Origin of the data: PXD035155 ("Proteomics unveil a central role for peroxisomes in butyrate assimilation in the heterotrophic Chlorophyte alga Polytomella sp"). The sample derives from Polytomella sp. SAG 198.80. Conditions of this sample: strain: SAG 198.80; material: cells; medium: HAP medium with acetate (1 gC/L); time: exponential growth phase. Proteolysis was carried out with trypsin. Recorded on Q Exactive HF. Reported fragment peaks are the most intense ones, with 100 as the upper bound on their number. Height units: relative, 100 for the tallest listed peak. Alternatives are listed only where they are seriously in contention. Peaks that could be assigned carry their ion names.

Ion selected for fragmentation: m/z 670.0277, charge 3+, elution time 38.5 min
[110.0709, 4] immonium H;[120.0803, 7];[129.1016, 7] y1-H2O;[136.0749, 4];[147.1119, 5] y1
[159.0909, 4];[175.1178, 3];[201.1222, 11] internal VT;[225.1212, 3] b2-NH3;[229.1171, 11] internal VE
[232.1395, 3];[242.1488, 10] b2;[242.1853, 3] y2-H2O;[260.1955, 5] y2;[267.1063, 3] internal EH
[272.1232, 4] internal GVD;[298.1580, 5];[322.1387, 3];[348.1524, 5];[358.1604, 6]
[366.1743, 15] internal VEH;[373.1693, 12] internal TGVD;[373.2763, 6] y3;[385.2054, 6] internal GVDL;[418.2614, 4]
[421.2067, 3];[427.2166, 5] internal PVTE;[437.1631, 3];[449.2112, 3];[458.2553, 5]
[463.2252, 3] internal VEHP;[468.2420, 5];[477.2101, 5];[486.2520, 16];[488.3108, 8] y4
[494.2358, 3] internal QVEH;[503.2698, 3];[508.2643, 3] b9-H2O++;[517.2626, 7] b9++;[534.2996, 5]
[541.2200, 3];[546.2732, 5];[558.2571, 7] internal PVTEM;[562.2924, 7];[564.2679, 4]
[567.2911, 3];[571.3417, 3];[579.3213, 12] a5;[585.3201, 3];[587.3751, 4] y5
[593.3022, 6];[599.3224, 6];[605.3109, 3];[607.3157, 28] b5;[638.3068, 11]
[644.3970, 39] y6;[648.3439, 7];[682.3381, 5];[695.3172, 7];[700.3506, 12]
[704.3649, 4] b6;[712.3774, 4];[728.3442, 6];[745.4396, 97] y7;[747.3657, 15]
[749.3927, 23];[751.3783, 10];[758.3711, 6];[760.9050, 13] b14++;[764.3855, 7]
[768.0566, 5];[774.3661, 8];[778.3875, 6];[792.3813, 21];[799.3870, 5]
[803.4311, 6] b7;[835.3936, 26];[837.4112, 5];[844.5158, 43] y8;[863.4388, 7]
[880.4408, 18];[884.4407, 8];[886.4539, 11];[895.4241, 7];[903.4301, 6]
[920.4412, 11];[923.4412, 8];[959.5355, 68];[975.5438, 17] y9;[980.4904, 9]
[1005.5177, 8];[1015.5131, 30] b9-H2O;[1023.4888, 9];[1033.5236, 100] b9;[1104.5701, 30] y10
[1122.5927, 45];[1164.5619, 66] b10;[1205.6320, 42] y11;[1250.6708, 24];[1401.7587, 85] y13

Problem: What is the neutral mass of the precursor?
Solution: By the relation M = (m/z − 1.00728) × 3, M is 2007.061 Da.

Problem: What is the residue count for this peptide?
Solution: Residue count: 18.

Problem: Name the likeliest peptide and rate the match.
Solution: IQVEHPVTEMVTGVDLIK
Probability: 99%

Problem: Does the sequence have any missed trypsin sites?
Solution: None.

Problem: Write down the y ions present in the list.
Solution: y1, y2, y3, y4, y5, y6, y7, y8, y9, y10, y11 and y13.

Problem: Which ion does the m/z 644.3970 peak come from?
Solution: m/z 644.3970: y6, the last 6 residues (GVDLIK), charge 1+.